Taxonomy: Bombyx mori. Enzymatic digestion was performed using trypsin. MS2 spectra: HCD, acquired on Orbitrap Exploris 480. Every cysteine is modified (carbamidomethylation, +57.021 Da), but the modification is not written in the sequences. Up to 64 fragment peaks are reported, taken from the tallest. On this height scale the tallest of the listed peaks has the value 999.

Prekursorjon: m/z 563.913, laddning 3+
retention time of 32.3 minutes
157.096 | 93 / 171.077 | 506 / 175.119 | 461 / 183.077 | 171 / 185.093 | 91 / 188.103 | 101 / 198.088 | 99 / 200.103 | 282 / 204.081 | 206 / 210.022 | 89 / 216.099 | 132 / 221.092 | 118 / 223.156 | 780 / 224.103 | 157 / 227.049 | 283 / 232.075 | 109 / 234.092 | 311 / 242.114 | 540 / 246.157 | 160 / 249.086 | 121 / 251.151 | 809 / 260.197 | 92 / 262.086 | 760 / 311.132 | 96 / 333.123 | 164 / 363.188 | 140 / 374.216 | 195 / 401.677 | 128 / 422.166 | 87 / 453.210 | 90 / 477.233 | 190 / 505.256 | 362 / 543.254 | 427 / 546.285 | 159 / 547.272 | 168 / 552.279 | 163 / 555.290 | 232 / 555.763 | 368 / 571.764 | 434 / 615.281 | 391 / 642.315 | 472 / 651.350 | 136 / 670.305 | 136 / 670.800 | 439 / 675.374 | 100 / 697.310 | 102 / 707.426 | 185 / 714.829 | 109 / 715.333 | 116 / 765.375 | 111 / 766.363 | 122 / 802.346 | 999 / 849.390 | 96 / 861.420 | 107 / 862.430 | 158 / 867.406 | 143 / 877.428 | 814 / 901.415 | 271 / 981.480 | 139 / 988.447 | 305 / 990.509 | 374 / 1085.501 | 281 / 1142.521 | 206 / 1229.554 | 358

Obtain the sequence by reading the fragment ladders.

The 3+ precursor at m/z 563.913 corresponds to a neutral mass of 1688.717 Da.

We read the y series from the C-terminus, starting from water plus a proton (19.018):
y1 175.119: +156.101 = R
y2 246.157: +71.038 = A
y3 374.216: +128.059 = Q
y4 505.256: +131.040 = M
y5 642.315: +137.059 = H
y6 802.346: +160.031 = C(+57.02)
y7 901.415: +99.069 = V
y8 988.447: +87.032 = S
y9 1085.501: +97.054 = P
y10 1142.521: +57.020 = G
y11 1229.554: +87.033 = S
Gap from the last y ion to MH+: 460.17 = an open gap

b series, reading in from the N-terminus, initial value a proton (1.007):
b2 262.086: +261.079 = a gap that may be C(+57.02) + T, or M(+15.99) + N (this step gives no order)
b3 333.123: +71.037 = A

Between the cleavages of b 333.123 and y 1229.554, by the precursor mass: 128.05 = Q

What the steps support is [gap 261.079]AQSGPSVCHMQAR; they leave the rest open.

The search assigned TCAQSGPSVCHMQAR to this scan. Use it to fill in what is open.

Gap 261.079 -> TC(+57.02) (261.078)
The whole peptide comes to 1688.718 Da, against 1688.717 measured.

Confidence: 0.99
Peaks accounted for:
y1: 175.119
y2: 246.157
y3: 374.216
y4: 505.256
y5: 642.315
y6: 802.346
y6++: 401.677
y7: 901.415
y8: 988.447
y9: 1085.501
y9++: 543.254
y10: 1142.521
y10++: 571.764
y11: 1229.554
y11++: 615.281
y12+++: 453.210
y13++: 714.829
b2: 262.086
b3: 333.123
y12-H2O++: 670.305
y12-NH3++: 670.800
a2: 234.092
PS-CO internal: 157.096
PS internal: 185.093
QS-CO internal: 188.103
QS-H2O internal: 198.088
AQ internal: 200.103
CA-CO internal: 204.081
QS internal: 216.099
SGP-H2O internal: 224.103
CA internal: 232.075
SGP internal: 242.114
y13++ 13C: 715.333